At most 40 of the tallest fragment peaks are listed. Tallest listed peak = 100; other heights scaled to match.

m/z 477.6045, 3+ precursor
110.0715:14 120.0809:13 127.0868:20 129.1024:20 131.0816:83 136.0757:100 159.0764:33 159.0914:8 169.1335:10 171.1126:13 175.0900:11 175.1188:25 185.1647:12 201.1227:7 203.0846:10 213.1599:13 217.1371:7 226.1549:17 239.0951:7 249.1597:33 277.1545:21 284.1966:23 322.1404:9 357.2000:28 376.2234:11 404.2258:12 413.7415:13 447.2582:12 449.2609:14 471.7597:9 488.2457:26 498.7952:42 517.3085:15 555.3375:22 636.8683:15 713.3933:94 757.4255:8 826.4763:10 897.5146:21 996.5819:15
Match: SAYIVALPKPSER
Certainty: 99%
Intensity explained: 80%
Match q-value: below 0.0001
Protein's organism: Paracoccus denitrificans
Observed mass: 1429.792 Da
Interpreted peaks: a2 131.0816; imm. Y 136.0757; b2 159.0764; int(VA) 171.1126; y1 175.1188; int(IV-CO) 185.1647; int(IV) 213.1599; int(PK) 226.1549; int(YI-CO) 249.1597; int(YI) 277.1545; int(IVA) 284.1966; b3 322.1404; y6²⁺ 357.2000; int(YIV) 376.2234; y7²⁺ 413.7415; int(AYIV) 447.2582; y8²⁺ 449.2609; y4 488.2457; y9²⁺ 498.7952; y10²⁺ 555.3375; y11²⁺ 636.8683; y6 713.3933; y7 826.4763; y8 897.5146; y9 996.5819

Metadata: The sample was sourced from Paracoccus denitrificans SD1. The sample: material: cells. Protease: trypsin. Data were collected with HCD fragmentation on Orbitrap Exploris 480.